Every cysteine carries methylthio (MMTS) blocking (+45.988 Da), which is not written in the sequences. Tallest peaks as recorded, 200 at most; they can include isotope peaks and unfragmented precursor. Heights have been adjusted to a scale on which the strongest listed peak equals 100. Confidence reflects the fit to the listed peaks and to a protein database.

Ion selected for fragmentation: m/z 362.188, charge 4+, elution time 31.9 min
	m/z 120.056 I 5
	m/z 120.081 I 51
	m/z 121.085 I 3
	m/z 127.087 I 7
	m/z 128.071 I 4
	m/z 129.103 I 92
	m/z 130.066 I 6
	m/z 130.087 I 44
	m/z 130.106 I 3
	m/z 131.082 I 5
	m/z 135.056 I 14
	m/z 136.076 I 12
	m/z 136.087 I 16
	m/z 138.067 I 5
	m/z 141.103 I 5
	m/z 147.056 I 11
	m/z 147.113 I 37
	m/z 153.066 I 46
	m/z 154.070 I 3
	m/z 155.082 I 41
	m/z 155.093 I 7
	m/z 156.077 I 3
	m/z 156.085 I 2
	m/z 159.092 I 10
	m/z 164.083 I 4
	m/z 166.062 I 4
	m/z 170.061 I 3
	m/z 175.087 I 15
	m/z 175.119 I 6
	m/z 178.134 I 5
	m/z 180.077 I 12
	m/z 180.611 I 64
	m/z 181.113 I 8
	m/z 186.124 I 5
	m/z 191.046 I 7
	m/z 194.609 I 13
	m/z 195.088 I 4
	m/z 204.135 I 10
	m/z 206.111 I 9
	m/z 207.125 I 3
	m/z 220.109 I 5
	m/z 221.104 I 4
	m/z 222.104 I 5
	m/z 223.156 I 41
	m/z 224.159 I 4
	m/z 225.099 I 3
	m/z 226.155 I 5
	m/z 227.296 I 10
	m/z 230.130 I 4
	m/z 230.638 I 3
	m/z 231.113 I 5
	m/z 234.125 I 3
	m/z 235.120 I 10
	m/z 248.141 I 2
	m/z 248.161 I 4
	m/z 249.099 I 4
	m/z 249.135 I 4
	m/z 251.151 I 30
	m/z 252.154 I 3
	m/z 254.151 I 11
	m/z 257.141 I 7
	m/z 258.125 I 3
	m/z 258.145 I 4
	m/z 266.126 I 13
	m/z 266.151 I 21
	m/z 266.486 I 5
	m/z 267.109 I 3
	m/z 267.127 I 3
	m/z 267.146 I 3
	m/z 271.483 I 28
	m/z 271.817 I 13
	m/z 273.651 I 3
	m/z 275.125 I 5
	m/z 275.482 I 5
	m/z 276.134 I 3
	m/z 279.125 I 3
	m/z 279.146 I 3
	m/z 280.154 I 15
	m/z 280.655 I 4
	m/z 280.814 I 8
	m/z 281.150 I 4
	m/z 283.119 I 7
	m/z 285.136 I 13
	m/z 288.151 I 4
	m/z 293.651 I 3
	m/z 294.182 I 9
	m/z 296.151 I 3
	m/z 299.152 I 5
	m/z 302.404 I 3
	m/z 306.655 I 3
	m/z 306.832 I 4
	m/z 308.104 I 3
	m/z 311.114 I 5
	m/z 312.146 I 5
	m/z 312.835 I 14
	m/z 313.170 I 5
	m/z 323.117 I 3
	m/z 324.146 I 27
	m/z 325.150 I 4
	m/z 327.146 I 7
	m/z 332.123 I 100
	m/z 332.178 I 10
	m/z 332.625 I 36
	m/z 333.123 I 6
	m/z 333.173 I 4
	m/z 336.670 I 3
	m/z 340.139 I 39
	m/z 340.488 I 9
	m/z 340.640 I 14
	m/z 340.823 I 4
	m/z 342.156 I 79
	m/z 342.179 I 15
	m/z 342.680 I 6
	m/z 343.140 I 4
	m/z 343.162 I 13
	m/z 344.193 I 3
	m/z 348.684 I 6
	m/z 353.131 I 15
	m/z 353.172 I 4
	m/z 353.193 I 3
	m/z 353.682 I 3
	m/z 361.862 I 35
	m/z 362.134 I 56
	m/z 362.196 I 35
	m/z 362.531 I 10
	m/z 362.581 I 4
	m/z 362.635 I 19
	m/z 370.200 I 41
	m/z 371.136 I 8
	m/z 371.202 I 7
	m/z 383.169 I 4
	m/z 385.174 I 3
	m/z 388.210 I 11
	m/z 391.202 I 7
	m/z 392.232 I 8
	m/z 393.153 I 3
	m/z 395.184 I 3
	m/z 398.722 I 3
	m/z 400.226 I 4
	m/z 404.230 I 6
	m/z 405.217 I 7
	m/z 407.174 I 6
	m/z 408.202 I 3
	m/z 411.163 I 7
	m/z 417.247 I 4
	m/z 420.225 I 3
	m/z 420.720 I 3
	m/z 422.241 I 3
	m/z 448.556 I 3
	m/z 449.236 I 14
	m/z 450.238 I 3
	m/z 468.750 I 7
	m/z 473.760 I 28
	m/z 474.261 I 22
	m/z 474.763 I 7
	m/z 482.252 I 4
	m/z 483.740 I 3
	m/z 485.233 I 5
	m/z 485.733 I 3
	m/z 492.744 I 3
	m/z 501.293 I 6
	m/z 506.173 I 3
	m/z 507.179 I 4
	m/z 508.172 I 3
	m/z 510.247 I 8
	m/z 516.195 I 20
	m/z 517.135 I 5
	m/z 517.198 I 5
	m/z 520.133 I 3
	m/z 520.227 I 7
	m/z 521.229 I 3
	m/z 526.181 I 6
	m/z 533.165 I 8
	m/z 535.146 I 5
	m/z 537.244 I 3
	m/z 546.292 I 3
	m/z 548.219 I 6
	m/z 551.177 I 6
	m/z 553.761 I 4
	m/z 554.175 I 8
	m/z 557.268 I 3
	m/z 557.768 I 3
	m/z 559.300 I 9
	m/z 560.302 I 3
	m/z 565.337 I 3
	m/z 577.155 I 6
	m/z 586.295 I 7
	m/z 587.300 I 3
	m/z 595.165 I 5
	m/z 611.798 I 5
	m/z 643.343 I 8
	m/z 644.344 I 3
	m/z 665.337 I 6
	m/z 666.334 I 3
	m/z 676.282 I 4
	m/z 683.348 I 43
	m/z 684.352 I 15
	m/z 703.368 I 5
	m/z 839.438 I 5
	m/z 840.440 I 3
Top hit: HFGPAPGVPHSNTK (99%)
PTMs: none; Molecular formula: C65H96N20O18; Matched intensity: 28%; Backbone bonds with an ion: 10 of 13; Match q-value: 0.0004; Order not fixed by the main ion series: H1-F2, G7-V8, S11-N12
Peak identities: 120.081 immonium F, 121.085 immonium F M+1, 129.103 y(1)-H2O, 130.087 y(1)-NH3, 130.106 y(1)-H2O M+1, 147.113 y(1), 220.109 b(4)^2, 248.161 y(2), 254.151 internal PGV, 257.141 a(2), 266.151 internal PAP, 285.136 b(2), 293.651 y(5)^2, 312.835 y(9)^3, 313.170 y(9)^3 M+1, 324.146 b(3)-H2O, 325.150 b(3)-H2O M+1, 333.173 b(10)^3, 342.156 b(3), 342.179 y(6)^2, 342.680 y(6)^2 M+1, 344.193 y(3)-H2O, 420.225 y(8)^2, 422.241 internal PAPGV, 449.236 y(4), 450.238 y(4) M+1, 468.750 y(9)^2, 482.252 a(5), 510.247 b(5), 537.244 internal PHSNT, 586.295 y(5), 587.300 y(5) M+1, 665.337 y(6)-H2O, 666.334 y(6)-H2O M+1, 683.348 y(6), 684.352 y(6) M+1, 839.438 y(8), 840.440 y(8) M+1

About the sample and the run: Species: Arabidopsis thaliana. Sample details: strain: Col-0; material: seedlings, 7-day-old; extract: streptavidin pull-down of biotinylated proteins, on-bead trypsin digest. Digestion of the proteins employed trypsin. The spectra come from Orbitrap Exploris 480, and fragmentation was by HCD.